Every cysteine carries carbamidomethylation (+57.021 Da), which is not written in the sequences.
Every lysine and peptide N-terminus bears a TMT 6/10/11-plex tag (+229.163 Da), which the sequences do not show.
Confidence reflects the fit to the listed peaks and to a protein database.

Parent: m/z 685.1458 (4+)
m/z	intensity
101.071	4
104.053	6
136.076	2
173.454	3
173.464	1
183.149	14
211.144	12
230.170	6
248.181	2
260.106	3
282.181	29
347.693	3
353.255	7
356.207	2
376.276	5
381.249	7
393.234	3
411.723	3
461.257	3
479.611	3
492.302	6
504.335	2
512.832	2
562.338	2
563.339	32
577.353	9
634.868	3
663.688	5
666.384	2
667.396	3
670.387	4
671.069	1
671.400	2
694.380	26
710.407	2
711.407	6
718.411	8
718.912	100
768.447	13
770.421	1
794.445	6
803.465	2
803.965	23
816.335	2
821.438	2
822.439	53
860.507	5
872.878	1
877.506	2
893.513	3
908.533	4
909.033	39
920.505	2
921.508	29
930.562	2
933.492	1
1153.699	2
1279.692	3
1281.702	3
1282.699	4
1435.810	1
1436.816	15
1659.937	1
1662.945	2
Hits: {"YVAMQVPIAVPADEKYQK": 0.99}
Mods: only the fixed ones
Theoretical neutral mass: 2736.5493 Da
Explained intensity: 85%
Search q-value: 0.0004
Source protein: Isoform 3 of Calcium-binding tyrosine phosphorylation-regulated protein (CABYR, O75952-3)
Taxon: Homo sapiens
Observed mass: 2736.554 Da
Order taken from the database: none
Annotated peaks: [(376.276, "y1"), (504.335, "y2"), (667.396, "y3"), (512.832, "y4++"), (1153.699, "y5"), (577.353, "y5++"), (634.868, "y6++"), (670.387, "y7++"), (1436.816, "y8"), (718.912, "y8++"), (479.611, "y8+++"), (768.447, "y9++"), (803.965, "y10++"), (860.507, "y11++"), (909.033, "y12++"), (393.234, "b1"), (492.302, "b2"), (563.339, "b3"), (694.380, "b4"), (822.439, "b5"), (921.508, "b6"), (666.384, "a4"), (794.445, "a5"), (893.513, "a6"), (183.149, "internal-PI-CO"), (211.144, "internal-PI"), (260.106, "internal-MQ"), (282.181, "internal-PIA"), (381.249, "internal-VPIA"), (770.421, "internal-PADEK"), (933.492, "internal-PADEKY"), (101.071, "Imm-Q"), (104.053, "Imm-M"), (136.076, "Imm-Y"), (230.170, "whole tag")]

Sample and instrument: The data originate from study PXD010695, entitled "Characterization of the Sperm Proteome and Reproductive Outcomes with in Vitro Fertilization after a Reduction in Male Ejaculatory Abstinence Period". In terms of species, the sample is from Homo sapiens. Sample details: material: sperm from semen; clinical group: normal. enzyme=trypsin. Mass spectrometer: Orbitrap Fusion. Fragmentation method: HCD.